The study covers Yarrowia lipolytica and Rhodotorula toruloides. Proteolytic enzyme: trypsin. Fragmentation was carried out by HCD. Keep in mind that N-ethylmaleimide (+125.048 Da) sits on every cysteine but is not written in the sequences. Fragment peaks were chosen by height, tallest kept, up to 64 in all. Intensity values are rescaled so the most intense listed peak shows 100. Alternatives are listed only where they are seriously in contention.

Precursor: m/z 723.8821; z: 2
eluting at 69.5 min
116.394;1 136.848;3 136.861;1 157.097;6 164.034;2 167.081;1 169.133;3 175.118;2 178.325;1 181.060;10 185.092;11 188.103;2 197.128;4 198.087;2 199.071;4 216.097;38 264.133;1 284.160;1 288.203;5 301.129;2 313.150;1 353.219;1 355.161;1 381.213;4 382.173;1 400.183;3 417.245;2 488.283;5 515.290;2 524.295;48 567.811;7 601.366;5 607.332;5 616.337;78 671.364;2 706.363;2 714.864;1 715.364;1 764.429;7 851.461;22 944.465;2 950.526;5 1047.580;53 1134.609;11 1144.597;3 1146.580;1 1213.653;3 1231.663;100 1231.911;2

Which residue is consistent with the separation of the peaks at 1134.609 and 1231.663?
Here the gap is 97.054, a match for proline (P) with its residue mass of 97.053.

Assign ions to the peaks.
* 157.097 = int PS-CO
* 167.081 = int PS-H2O
* 169.133 = int PV-CO
* 175.118 = y1
* 185.092 = int PS
* 188.103 = a2
* 197.128 = int PV
* 198.087 = b2-H2O
* 199.071 = b2-NH3
* 216.097 = b2
* 284.160 = int SPV
* 288.203 = y2
* 313.150 = b3
* 381.213 = int PSPV
* 382.173 = b4-H2O
* 400.183 = b4
* 417.245 = y3
* 488.283 = y4
* 515.290 = y9-H2O++
* 524.295 = y9++
* 567.811 = y10++
* 601.366 = y5
* 607.332 = y11-H2O++
* 616.337 = y11++
* 671.364 = y12-H2O++
* 715.364 = precursor-NH3++
* 764.429 = y6
* 851.461 = y7
* 950.526 = y8
* 1047.580 = y9
* 1134.609 = y10
* 1213.653 = y11-H2O
* 1231.663 = y11

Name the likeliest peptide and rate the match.
SQPSPVSYLAEIR
Estimated probability: 99%

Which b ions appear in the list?
b2, b3 and b4.

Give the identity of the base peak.
The ion y11 gives the peak at m/z 1231.663; it corresponds to the last 11 residues (PSPVSYLAEIR), charge 1+.

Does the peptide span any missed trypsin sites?
No site was missed.

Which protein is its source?
DNA-directed RNA polymerase subunit beta (RHTO0S_08e08746g, A0A061BAM6, Rhodotorula toruloides), residues 253 to 265 (not unique: other genes encoding it, 2).